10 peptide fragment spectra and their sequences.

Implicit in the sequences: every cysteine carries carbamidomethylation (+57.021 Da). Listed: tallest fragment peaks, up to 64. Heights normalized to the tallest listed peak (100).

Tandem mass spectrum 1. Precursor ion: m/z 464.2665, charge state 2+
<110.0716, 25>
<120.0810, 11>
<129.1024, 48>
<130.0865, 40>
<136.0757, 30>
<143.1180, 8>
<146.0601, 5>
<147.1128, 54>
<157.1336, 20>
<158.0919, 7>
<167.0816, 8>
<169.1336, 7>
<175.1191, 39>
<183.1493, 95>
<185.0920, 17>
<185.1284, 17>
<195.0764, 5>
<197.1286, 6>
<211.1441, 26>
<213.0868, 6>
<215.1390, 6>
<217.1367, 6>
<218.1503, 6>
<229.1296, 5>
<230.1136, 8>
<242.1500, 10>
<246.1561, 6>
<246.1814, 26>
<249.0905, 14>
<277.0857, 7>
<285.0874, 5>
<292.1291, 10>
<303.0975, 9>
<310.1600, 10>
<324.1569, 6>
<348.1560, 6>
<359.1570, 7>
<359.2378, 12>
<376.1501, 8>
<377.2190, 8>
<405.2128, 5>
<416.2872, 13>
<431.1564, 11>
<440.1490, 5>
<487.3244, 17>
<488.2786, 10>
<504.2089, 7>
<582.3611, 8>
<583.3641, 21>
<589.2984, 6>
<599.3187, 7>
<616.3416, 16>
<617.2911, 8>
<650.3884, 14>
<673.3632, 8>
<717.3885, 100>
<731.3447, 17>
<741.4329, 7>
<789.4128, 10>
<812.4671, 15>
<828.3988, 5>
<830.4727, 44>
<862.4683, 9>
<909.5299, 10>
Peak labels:
mz,ion
175.1191,y(1)
246.1561,y(2)
359.2378,y(3)
488.2786,y(4)
616.3416,y(5)
717.3885,y(6)
830.4727,y(7)
211.1441,b(2)
158.0919,y(1)-NH3
229.1296,y(2)-NH3
599.3187,y(5)-NH3
812.4671,y(7)-H2O
183.1493,a(2)
359.1570,internal TQE
Putative IDs:
#1 PLTQELAR - high
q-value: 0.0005 | Stretches of unproven order: none

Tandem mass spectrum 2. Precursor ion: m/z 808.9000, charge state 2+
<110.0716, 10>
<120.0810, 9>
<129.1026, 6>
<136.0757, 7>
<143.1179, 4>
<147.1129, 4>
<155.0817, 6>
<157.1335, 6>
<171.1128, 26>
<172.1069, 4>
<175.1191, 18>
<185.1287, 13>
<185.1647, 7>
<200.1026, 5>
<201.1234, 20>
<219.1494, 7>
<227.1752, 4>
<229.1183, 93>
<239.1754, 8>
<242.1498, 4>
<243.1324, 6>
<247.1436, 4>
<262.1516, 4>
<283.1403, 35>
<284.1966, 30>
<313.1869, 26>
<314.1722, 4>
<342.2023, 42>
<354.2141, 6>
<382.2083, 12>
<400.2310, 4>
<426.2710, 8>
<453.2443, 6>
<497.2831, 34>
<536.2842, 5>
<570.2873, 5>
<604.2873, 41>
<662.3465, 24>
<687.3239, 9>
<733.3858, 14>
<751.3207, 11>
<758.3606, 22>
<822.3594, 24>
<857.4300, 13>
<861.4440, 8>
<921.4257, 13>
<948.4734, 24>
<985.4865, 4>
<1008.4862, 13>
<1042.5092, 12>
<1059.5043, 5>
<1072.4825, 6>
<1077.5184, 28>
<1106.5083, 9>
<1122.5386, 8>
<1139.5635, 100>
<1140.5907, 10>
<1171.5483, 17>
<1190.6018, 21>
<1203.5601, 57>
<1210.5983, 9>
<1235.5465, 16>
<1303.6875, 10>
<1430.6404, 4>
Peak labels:
mz,ion
175.1191,y(1)
262.1516,y(2)
604.2873,y(5)
751.3207,y(6)
822.3594,y(7)
921.4257,y(8)
1106.5083,y(10)
1203.5601,y(11)
229.1183,b(2)
342.2023,b(3)
687.3239,y(6)-CH4SO
758.3606,y(7)-CH4SO
857.4300,y(8)-CH4SO
985.4865,y(9)-CH4SO
1042.5092,y(10)-CH4SO
1139.5635,y(11)-CH4SO
1210.5983,y(12)-CH4SO
201.1234,a(2)
283.1403,internal PGQ
314.1722,internal ELA
382.2083,internal PGQV
453.2443,internal PGQVA
Putative IDs:
#1 VELAPGQVAM[Oxidation]PNMSR picked at isotope +1 - high
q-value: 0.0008 | Stretches of unproven order: V1-E2, G6-Q7, P11-M13

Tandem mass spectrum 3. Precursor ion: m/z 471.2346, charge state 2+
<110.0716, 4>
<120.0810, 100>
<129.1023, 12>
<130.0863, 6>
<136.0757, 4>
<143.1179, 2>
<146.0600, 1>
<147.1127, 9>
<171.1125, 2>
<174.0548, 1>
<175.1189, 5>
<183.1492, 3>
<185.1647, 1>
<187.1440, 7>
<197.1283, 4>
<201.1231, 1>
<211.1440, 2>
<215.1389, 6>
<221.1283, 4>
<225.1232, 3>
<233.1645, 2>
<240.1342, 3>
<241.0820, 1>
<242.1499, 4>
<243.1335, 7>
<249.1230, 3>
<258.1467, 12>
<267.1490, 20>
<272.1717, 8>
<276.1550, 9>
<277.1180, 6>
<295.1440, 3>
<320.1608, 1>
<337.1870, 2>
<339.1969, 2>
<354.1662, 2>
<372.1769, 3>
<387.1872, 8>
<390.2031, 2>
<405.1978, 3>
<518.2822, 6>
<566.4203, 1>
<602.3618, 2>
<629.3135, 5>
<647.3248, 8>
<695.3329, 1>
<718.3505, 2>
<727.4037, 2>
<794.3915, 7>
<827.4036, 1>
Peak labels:
mz,ion
147.1127,y(1)
276.1550,y(2)
405.1978,y(3)
518.2822,y(4)
647.3248,y(5)
794.3915,y(6)
295.1440,b(2)
129.1023,y(1)-H2O
130.0863,y(1)-NH3
258.1467,y(2)-H2O
387.1872,y(3)-H2O
629.3135,y(5)-H2O
267.1490,a(2)
215.1389,internal EL-CO
225.1232,internal EL-H2O
243.1335,internal EL
249.1230,internal FE-CO
277.1180,internal FE
354.1662,internal ELE-H2O
372.1769,internal ELE
390.2031,internal FEL
120.0810,imm. F
Putative IDs:
#1 FFELEEK - high
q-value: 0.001 | Stretches of unproven order: none

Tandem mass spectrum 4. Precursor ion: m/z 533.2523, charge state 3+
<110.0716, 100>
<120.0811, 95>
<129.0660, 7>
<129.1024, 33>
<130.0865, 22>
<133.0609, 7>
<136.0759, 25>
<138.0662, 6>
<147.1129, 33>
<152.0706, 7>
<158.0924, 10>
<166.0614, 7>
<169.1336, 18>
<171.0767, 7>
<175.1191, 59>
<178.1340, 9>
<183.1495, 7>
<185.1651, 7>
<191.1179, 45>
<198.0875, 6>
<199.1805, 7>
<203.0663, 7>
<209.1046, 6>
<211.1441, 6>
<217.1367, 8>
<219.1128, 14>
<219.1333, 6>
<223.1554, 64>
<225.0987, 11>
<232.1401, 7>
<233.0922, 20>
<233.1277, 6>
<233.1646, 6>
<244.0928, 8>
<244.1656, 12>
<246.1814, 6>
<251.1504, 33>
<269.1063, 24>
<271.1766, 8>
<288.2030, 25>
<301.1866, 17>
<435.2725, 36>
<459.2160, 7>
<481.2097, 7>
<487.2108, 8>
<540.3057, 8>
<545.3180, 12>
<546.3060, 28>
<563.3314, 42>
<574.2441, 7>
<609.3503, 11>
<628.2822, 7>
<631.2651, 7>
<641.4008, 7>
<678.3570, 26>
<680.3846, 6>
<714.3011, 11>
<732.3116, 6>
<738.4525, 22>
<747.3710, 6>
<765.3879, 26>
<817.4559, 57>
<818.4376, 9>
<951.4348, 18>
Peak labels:
mz,ion
175.1191,y(1)
288.2030,y(2)
435.2725,y(3)
563.3314,y(4)
678.3570,y(5)
765.3879,y(6)
219.1128,b(2)
487.2108,b(4)
574.2441,b(5)
631.2651,b(6)
732.3116,b(7)
158.0924,y(1)-NH3
271.1766,y(2)-NH3
545.3180,y(4)-H2O
546.3060,y(4)-NH3
747.3710,y(6)-H2O
714.3011,b(7)-H2O
191.1179,a(2)
459.2160,a(4)
203.0663,internal SD
225.0987,internal HS
244.0928,internal DQ
269.1063,internal MH
110.0716,imm. H
120.0811,imm. F
Putative IDs:
#1 AFMHSGTTSDQFLR - high
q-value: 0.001 | Species: Spodoptera frugiperda | Stretches of unproven order: A1-F2, M3-H4

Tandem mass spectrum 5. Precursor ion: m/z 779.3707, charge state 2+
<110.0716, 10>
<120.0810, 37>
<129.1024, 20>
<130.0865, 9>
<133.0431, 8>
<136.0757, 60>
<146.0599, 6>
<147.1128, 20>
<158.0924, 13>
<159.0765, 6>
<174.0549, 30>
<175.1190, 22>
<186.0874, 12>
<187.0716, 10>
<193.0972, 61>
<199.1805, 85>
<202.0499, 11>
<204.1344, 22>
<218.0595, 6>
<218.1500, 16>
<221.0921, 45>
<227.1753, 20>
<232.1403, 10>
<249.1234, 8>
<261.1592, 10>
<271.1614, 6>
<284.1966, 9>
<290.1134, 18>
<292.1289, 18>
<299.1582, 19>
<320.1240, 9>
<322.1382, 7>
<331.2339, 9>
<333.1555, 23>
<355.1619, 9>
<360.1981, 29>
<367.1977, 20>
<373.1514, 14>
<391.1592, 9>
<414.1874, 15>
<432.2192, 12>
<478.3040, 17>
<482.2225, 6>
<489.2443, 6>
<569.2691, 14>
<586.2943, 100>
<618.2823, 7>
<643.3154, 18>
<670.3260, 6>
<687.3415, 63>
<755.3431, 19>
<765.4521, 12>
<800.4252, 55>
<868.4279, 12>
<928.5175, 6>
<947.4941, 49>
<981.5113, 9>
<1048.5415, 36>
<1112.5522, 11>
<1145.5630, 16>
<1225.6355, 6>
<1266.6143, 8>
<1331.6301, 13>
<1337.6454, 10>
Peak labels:
mz,ion
175.1190,y(1)
232.1403,y(2)
360.1981,y(3)
489.2443,y(4)
586.2943,y(5)
687.3415,y(6)
800.4252,y(7)
947.4941,y(8)
1048.5415,y(9)
1266.6143,y(10)
1337.6454,y(11)
221.0921,b(2)
292.1289,b(3)
158.0924,y(1)-NH3
569.2691,y(5)-NH3
193.0972,a(2)
186.0874,internal QG
249.1234,internal TF
261.1592,internal FL
290.1134,internal AW[Dioxidation]
320.1240,internal W[Dioxidation]T
355.1619,internal PEQ
373.1514,internal AW[Dioxidation]T-H2O
391.1592,internal AW[Dioxidation]T
120.0810,imm. F
136.0757,imm. Y
Putative IDs:
#1 GYAW[Dioxidation]TFLTPEQGR - fairly high
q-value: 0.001 | Stretches of unproven order: G1-Y2

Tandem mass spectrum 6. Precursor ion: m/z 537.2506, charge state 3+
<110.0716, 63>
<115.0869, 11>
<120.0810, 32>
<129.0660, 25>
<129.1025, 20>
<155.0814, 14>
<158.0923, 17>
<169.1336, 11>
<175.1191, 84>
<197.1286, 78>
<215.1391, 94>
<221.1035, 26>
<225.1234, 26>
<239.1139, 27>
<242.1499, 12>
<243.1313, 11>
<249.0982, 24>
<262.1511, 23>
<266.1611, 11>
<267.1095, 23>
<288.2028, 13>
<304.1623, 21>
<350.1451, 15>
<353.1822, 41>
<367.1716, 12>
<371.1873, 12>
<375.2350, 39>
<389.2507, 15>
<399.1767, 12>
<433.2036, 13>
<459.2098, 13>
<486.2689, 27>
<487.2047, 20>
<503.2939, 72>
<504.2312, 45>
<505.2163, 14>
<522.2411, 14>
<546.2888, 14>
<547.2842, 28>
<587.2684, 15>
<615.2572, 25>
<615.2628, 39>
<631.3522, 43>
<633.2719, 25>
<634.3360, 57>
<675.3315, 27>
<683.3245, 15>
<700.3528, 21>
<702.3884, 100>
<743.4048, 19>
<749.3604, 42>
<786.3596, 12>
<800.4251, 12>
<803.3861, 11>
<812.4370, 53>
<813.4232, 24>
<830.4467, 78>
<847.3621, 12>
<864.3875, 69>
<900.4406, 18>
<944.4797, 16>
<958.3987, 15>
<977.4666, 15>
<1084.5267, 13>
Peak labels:
mz,ion
175.1191,y(1)
262.1511,y(2)
375.2350,y(3)
503.2939,y(4)
634.3360,y(5)
749.3604,y(6)
864.3875,y(7)
977.4666,y(8)
267.1095,b(2)
505.2163,b(4)
633.2719,b(5)
158.0923,y(1)-NH3
486.2689,y(4)-NH3
847.3621,y(7)-NH3
249.0982,b(2)-H2O
350.1451,b(3)-H2O
487.2047,b(4)-H2O
615.2628,b(5)-H2O
958.3987,b(8)-H2O
239.1139,a(2)
367.1716,internal THQ
504.2312,internal HTHQ
110.0716,imm. H
Putative IDs:
#1 EHTHQIN[Deamidated]DMQLSR - high
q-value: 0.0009 | Stretches of unproven order: E1-H2, T3-H4

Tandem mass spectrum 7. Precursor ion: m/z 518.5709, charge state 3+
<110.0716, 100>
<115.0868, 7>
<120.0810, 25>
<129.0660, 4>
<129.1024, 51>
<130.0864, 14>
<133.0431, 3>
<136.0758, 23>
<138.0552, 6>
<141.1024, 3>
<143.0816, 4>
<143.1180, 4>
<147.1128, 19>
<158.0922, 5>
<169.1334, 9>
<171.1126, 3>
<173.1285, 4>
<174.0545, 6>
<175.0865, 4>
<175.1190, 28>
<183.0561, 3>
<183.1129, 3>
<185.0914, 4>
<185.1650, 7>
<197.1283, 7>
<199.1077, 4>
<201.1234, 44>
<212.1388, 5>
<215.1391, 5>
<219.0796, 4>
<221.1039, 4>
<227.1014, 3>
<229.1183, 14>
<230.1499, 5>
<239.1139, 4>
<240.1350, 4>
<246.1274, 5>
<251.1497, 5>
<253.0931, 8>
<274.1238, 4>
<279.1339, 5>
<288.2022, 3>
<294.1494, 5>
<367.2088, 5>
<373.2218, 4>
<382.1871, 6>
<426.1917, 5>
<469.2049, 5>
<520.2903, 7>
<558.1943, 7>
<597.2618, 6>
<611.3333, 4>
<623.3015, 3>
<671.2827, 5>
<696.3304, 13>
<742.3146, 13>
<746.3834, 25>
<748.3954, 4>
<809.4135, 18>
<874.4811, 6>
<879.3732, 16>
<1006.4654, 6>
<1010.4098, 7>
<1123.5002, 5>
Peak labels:
mz,ion
147.1128,y(1)
294.1494,y(2)
253.0931,b(2)
558.1943,b(4)
671.2827,b(5)
742.3146,b(6)
879.3732,b(7)
1010.4098,b(8)
1123.5002,b(9)
129.1024,y(1)-H2O
130.0864,y(1)-NH3
230.1499,y(2)-CH4SO
367.2088,y(3)-CH4SO
611.3333,y(5)-CH4SO
748.3954,y(6)-CH4SO
110.0716,imm. H
Putative IDs:
#1 HDW[Dioxidation]SLAHMIHM[Oxidation]K - fairly high
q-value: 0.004 | Stretches of unproven order: H1-D2, W3-S4

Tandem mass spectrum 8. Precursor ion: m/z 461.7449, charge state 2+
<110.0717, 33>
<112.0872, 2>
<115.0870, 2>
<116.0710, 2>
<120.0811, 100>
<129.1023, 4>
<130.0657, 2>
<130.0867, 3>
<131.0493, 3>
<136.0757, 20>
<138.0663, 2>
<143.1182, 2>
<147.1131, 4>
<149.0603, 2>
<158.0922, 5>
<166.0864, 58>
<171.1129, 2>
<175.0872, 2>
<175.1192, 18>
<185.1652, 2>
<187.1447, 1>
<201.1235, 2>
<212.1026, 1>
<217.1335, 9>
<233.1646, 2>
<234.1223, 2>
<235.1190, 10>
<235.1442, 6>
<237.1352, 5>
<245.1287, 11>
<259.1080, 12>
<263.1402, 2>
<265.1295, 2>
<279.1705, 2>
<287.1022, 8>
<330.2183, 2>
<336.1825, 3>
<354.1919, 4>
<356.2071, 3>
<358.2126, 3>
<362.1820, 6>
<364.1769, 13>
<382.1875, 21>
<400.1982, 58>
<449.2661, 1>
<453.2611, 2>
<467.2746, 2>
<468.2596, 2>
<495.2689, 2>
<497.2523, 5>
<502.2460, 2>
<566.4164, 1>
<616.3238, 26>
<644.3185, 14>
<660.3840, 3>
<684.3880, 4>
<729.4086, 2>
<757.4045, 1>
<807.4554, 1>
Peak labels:
mz,ion
166.0864,y(1)
279.1705,y(2)
263.1402,b(2)
400.1982,b(3)
497.2523,b(4)
644.3185,b(5)
757.4045,b(6)
245.1287,b(2)-H2O
382.1875,b(3)-H2O
235.1442,a(2)
616.3238,a(5)
729.4086,a(6)
235.1190,internal HP
237.1352,internal VH
358.2126,internal PFI
495.2689,internal HPFI
110.0717,imm. H
120.0811,imm. F
136.0757,imm. Y
Putative IDs:
#1 YVHPFIF - fairly high
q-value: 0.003 | Stretches of unproven order: Y1-V2

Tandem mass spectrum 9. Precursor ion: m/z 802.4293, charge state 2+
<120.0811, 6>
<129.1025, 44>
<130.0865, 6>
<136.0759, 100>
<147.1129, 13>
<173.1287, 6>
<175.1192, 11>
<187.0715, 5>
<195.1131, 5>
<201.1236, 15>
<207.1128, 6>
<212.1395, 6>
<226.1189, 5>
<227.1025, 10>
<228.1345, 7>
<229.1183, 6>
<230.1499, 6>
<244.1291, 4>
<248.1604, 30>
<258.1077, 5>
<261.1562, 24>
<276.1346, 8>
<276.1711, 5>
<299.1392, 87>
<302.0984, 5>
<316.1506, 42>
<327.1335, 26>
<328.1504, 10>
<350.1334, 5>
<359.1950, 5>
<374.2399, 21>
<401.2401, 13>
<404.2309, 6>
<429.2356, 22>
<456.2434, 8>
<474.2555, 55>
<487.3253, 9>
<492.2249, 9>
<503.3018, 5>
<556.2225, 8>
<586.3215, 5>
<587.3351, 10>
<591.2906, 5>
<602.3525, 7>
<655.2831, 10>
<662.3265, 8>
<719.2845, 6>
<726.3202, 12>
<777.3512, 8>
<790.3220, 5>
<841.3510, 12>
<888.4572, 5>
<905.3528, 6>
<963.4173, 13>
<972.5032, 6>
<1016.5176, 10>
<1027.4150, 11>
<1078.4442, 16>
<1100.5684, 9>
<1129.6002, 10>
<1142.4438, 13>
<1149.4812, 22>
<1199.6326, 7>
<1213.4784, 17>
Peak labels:
mz,ion
147.1129,y(1)
248.1604,y(2)
474.2555,y(4)
587.3351,y(5)
972.5032,y(8)
1100.5684,y(9)
1199.6326,y(10)
276.1711,b(2)
404.2309,b(3)
503.3018,b(4)
888.4572,b(7)
1016.5176,b(8)
1129.6002,b(9)
129.1025,y(1)-H2O
130.0865,y(1)-NH3
230.1499,y(2)-H2O
359.1950,y(3)-H2O
456.2434,y(4)-H2O
328.1504,internal PET
120.0811,imm. F
Putative IDs:
#1 KFQVQEQQLPETK picked at isotope +1 - high
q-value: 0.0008 | Species: Spodoptera frugiperda | Stretches of unproven order: K1-F2, E6-Q7, P10-E11

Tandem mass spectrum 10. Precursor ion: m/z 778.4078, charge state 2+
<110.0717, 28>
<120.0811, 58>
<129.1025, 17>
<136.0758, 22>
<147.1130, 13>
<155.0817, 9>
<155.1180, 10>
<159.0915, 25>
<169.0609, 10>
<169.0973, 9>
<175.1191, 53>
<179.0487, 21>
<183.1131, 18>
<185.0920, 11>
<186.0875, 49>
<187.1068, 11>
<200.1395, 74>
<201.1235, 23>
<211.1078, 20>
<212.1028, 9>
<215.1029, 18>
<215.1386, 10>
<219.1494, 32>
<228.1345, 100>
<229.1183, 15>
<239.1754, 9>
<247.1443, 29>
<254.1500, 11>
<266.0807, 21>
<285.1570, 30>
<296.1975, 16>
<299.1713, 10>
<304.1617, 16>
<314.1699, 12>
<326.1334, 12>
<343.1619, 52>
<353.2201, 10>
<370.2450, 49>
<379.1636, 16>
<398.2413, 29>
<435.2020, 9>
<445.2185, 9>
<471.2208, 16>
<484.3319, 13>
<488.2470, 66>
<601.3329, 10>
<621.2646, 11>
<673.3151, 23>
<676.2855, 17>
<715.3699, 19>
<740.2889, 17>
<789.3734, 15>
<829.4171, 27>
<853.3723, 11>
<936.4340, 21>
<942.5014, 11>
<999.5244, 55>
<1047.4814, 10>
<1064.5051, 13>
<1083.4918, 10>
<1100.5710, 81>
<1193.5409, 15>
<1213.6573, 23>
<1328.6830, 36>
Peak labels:
mz,ion
175.1191,y(1)
304.1617,y(2)
488.2470,y(4)
601.3329,y(5)
715.3699,y(6)
829.4171,y(7)
942.5014,y(8)
999.5244,y(9)
1100.5710,y(10)
1213.6573,y(11)
1328.6830,y(12)
228.1345,b(2)
343.1619,b(3)
471.2208,y(4)-NH3
211.1078,b(2)-NH3
326.1334,b(3)-NH3
200.1395,a(2)
185.0920,internal PS
201.1235,internal LD-CO
215.1386,internal IT
229.1183,internal LD
285.1570,internal GLN
Putative IDs:
#1 NLDITGLNNLPSER - high
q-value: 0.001 | Stretches of unproven order: N1-L2, P11-S12

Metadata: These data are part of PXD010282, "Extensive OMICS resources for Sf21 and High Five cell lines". The study's record names Spodoptera frugiperda and Trichoplusia ni. Cleavage enzyme: trypsin. Note that fragments of known charge are reported as if singly charged.